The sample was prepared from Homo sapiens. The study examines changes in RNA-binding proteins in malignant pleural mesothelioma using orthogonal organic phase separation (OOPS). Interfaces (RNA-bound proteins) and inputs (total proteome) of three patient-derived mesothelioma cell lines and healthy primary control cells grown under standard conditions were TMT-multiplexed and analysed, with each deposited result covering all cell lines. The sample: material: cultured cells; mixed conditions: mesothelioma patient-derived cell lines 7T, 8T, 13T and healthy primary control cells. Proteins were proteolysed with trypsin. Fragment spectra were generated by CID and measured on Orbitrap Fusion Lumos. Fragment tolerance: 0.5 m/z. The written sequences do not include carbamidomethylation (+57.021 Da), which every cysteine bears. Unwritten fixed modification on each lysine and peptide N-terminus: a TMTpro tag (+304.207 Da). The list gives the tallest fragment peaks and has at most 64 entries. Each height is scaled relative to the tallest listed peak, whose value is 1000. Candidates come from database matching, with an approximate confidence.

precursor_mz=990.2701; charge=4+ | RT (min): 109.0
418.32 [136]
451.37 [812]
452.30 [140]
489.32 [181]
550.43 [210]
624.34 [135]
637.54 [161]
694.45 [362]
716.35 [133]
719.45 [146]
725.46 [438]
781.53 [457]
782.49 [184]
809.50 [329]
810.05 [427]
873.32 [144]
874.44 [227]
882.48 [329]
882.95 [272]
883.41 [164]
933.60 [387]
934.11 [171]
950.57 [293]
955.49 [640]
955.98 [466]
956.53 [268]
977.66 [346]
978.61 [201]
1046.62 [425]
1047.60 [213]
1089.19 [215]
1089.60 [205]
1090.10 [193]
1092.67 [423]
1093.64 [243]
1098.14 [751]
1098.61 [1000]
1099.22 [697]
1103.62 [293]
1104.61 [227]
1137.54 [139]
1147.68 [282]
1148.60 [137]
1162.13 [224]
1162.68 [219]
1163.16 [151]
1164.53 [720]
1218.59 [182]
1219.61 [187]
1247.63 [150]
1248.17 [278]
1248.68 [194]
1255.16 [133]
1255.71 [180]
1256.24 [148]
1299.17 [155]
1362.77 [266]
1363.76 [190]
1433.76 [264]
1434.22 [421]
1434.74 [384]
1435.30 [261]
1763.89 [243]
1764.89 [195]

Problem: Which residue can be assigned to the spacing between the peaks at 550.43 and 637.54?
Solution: The residue mass of serine (S) is 87.03, which matches the gap of 87.11.

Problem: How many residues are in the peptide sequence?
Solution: 30 residues in total.

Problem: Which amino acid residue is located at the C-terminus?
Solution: Lysine, K.

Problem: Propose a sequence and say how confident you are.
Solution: IMGLNNVTSQSWQPQTYQICLVDPVSGSVK
Estimated probability: 0.99
Lower-ranked matches: n/a

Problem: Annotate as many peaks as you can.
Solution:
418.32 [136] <b1>
451.37 [812] <y1>
452.30 [140] <y1+i>
489.32 [181] <y7(2+)>
550.43 [210] <y2>
624.34 [135] <unassigned>
637.54 [161] <y3>
694.45 [362] <y4>
716.35 [133] <unassigned>
719.45 [146] <b4>
725.46 [438] <b11(2+)>
781.53 [457] <y5>
782.49 [184] <y5+i>
809.50 [329] <unassigned>
810.05 [427] <unassigned>
873.32 [144] <unassigned>
874.44 [227] <unassigned>
882.48 [329] <b13(2+)>
882.95 [272] <unassigned>
883.41 [164] <unassigned>
933.60 [387] <unassigned>
934.11 [171] <unassigned>
950.57 [293] <unassigned>
955.49 [640] <unassigned>
955.98 [466] <unassigned>
956.53 [268] <unassigned>
977.66 [346] <y7>
978.61 [201] <y7+i>
1046.62 [425] <b7>
1047.60 [213] <b7+i>
1089.19 [215] <y17-H2O(2+)>
1089.60 [205] <unassigned>
1090.10 [193] <unassigned>
1092.67 [423] <y8>
1093.64 [243] <y8+i>
1098.14 [751] <y17(2+)>
1098.61 [1000] <unassigned>
1099.22 [697] <unassigned>
1103.62 [293] <unassigned>
1104.61 [227] <unassigned>
1137.54 [139] <unassigned>
1147.68 [282] <b8>
1148.60 [137] <b8+i>
1162.13 [224] <y18(2+)>
1162.68 [219] <unassigned>
1163.16 [151] <unassigned>
1164.53 [720] <unassigned>
1218.59 [182] <unassigned>
1219.61 [187] <unassigned>
1247.63 [150] <b19(2+)>
1248.17 [278] <unassigned>
1248.68 [194] <unassigned>
1255.16 [133] <y19(2+)>
1255.71 [180] <unassigned>
1256.24 [148] <unassigned>
1299.17 [155] <y20(2+)>
1362.77 [266] <b10 or y21(2+)>
1363.76 [190] <unassigned>
1433.76 [264] <unassigned>
1434.22 [421] <b22(2+)>
1434.74 [384] <unassigned>
1435.30 [261] <unassigned>
1763.89 [243] <b13>
1764.89 [195] <b13+i>

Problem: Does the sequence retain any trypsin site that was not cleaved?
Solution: No, none.